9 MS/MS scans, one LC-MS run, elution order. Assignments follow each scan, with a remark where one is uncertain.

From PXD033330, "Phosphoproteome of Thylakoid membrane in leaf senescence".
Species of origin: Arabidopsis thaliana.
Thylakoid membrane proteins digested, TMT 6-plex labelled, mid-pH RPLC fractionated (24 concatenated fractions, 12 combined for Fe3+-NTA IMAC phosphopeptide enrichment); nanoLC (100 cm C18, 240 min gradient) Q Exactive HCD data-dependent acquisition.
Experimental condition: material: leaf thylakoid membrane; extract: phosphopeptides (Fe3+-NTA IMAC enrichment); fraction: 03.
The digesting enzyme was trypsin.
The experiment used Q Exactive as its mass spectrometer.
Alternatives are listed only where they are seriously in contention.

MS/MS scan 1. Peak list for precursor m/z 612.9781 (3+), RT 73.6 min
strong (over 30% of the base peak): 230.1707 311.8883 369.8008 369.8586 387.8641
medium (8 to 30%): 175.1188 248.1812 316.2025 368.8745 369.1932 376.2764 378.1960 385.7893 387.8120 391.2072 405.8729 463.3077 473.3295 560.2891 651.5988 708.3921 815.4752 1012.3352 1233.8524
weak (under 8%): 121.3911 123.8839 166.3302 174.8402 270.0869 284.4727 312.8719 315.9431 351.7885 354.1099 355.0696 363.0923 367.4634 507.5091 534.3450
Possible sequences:
1) (+229.16)-QSDTS(+79.97)PPPSPASK(+229.16) (0.70)
2) (+229.16)-QSDT(+79.97)SPPPSPASK(+229.16) (0.15)
The fragments leave the site open.
Ion assignments for the first candidate:
ion	m/z
intact tag	230.17
y4^2+	316.20
y1	376.28
y2	463.31
y3	534.35
b3	560.29
y6	815.48

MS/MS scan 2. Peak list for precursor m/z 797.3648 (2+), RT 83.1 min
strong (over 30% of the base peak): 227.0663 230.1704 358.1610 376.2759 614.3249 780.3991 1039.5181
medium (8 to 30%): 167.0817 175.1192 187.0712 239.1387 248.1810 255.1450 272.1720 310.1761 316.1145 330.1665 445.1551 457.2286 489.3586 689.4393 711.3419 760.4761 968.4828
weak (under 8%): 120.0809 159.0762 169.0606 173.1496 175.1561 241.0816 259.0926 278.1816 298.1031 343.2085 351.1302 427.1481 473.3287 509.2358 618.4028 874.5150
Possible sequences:
1) (+42.01)-SDLVATSPS(+79.97)PSSAPR (0.85)
2) (+42.01)-SDLVATS(+79.97)PSPSSAPR (0.10)
3) (+42.01)-SDLVAT(+79.97)SPSPSSAPR (0.05)
The fragments leave the site open.
Ion assignments for the first candidate:
ion	m/z
SA internal	159.08
y1	175.12
b2-18	227.07
y2-17	255.15
y2	272.17
a3	330.17
y3	343.21
b3	358.16
b4	457.23
y6	614.32
y8-98	780.40
y10-98	968.48
y11-98	1039.52

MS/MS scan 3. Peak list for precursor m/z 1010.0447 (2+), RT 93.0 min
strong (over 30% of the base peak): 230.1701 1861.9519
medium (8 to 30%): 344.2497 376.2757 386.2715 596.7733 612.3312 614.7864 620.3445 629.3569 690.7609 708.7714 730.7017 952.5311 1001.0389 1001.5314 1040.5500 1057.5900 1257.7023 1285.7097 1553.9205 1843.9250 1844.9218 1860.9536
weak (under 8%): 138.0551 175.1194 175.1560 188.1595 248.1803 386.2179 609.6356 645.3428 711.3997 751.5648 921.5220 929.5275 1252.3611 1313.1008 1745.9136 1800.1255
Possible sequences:
1) (+229.16)-RNEVSLEVENK(+229.16)ED (0.90)
Ion assignments:
ion	m/z
intact tag	230.17
b1	386.27
b3-17	612.33
y3	620.34
b3	629.36
b4-17	711.40
precursor-18^2+	1001.04
precursor-17^2+	1001.53
b7-17	1040.55
b7	1057.59
a9	1257.70
b9	1285.71

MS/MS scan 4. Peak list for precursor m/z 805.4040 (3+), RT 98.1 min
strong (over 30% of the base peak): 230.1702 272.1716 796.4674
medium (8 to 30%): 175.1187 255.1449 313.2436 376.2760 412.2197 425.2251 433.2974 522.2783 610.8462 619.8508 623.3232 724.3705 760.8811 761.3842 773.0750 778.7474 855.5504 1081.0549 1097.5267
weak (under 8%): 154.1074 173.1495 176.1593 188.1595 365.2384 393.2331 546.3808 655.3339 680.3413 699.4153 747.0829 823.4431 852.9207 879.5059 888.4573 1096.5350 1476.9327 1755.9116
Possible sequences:
1) (+229.16)-YETTVSADGRQT(+79.97)PSVQIPR (0.99)
Ion assignments:
ion	m/z
y1	175.12
intact tag	230.17
y2-17	255.14
y2	272.17
a1	365.24
b1	393.23
PSVQ internal	412.22
b2	522.28
y11-98^2+	610.85
b3	623.32
b10^2+	655.33
y6	699.42
b4	724.37
b12-98^2+	760.88
b12-98^2+ isotope	761.38
y7	796.47
b5	823.44
b14-98^2+	852.92
y8-98	879.51
b8	1096.54

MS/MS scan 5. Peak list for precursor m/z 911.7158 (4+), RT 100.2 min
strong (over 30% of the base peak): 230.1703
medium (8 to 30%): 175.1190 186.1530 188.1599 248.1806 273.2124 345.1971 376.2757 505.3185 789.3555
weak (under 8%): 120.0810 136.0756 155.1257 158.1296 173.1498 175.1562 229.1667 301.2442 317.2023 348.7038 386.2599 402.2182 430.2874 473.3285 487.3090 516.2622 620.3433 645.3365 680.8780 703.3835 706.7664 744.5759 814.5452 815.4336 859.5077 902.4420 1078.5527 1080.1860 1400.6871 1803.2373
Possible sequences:
1) (+229.16)-DGNTGDIK(+229.16)EEGTLVDEDK(+229.16)GTDM(+15.99)DEK(+229.16) (0.90)
Ion assignments:
ion	m/z
intact tag	230.17
a1	317.20
b1	345.20
y1	376.28
b2	402.22
y2-18	487.31
y2	505.32
b3	516.26
y3	620.34
y4-64	703.38
b6	789.36
b7	902.44

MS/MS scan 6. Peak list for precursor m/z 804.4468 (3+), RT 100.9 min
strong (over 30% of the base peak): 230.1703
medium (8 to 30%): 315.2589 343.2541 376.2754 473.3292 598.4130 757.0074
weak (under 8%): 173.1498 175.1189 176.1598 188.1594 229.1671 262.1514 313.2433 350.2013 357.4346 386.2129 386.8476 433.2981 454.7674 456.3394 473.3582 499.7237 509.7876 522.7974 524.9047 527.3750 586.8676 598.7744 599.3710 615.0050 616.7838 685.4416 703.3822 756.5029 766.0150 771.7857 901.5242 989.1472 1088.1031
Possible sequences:
1) (+229.16)-ILAASSSQEPSNK(+229.16)S(+79.97)PK(+229.16) (0.85)
2) (+229.16)-ILAASSSQEPS(+79.97)NK(+229.16)SPK(+229.16) (0.15)
The fragments leave the site open.
Ion assignments for the first candidate:
ion	m/z
intact tag	230.17
a1	315.26
b1	343.25
y1	376.28
b2	456.34
y2	473.33
b3	527.38
b4	598.41
y7-98^2+	599.37
b5	685.44
precursor-98^3+	771.79

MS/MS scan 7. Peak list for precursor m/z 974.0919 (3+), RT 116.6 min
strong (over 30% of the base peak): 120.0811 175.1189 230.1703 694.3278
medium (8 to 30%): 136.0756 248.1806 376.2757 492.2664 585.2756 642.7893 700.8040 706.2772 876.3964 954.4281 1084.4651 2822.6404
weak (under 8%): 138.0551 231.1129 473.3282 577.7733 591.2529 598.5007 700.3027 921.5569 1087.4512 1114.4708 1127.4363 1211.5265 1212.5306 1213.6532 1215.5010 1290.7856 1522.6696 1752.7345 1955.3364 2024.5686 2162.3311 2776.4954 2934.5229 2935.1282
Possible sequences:
1) (+229.16)-FDSDGRFDDDYFQESNESSQFR (0.90)
Ion assignments:
ion	m/z
F immonium	120.08
Y immonium	136.08
y1	175.12
intact tag	230.17
b2	492.27
b8^2+	585.28
b9^2+	642.79
b4	694.33
b10^2+	700.30
y8	954.43
b16^2+	1084.47
y10	1211.53
y10 isotope	1212.53

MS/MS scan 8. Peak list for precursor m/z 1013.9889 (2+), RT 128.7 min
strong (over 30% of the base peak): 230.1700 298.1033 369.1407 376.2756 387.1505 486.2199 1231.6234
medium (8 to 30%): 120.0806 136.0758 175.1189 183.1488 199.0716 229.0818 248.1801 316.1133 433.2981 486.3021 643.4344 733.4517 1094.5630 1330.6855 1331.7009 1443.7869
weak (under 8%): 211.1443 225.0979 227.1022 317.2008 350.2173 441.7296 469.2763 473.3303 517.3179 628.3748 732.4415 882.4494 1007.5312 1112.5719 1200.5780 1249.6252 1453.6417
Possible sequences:
1) (+42.01)-GESAVLVHSYS(+79.97)FAAPITR (0.55)
2) (+42.01)-GESAVLVHS(+79.97)YSFAAPITR (0.45)
The fragments leave the site open.
Ion assignments for the first candidate:
ion	m/z
F immonium	120.08
Y immonium	136.08
y1	175.12
PI-28 internal	183.15
PI internal	211.14
HS internal	225.10
b2	229.08
b3-18	298.10
b3	316.11
LVH internal	350.22
b4-18	369.14
b4	387.15
y4-17	469.28
b5	486.22
y4	486.30
y6	628.37
y9-98	1007.53
y10-98	1094.56
y11-98	1231.62
y12-98	1330.69

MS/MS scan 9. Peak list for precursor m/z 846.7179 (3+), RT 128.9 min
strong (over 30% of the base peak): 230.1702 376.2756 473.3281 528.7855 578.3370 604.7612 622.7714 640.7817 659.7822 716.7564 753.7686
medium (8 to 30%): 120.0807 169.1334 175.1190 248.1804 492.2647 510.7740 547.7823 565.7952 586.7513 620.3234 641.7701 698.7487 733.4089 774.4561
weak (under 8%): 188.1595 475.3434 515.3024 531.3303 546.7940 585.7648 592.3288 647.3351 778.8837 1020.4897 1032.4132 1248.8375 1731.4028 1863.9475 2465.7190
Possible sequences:
1) (+229.16)-FDQIGDDDS(+79.97)GEFEPVSDK(+229.16) (0.90)
Ion assignments:
ion	m/z
F immonium	120.08
intact tag	230.17
y1	376.28
b2	492.26
y3	578.34
a3	592.33
b3	620.32
b4	733.41
y5	774.46
b7	1020.49